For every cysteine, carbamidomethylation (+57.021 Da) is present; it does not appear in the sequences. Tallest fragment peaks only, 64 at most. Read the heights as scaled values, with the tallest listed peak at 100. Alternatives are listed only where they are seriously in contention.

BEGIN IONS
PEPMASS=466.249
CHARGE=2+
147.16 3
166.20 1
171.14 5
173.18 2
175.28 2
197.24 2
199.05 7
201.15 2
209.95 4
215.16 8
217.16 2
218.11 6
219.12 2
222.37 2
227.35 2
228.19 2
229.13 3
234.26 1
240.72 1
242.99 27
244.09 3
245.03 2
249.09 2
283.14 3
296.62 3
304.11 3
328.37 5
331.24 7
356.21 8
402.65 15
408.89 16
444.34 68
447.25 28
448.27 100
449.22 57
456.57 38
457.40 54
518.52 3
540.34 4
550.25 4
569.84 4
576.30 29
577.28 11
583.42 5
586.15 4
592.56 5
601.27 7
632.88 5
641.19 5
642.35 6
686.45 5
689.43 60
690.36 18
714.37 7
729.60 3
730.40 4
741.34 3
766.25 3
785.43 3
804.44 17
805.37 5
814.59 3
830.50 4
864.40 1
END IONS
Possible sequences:
1. (+26)-TDLNMLAK	favoured
Annotation: 147.16: y1, 218.11: y2, 331.24: y3, 576.30: y5, 689.43: y6, 804.44: y7, 402.65: y7 2+, 242.99: b2, 356.21: b3, 601.27: b5, 714.37: b6, 785.43: b7, 201.15: y2-NH3, 215.16: a2, 457.40: parent-H2O 2+, 577.28: y5 isotope, 690.36: y6 isotope, 805.37: y7 isotope

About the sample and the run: Species: Arabidopsis thaliana. Peptides were produced with trypsin as the protease. Recorded on LTQ Orbitrap Velos. Fragment tolerance: 0.5 m/z.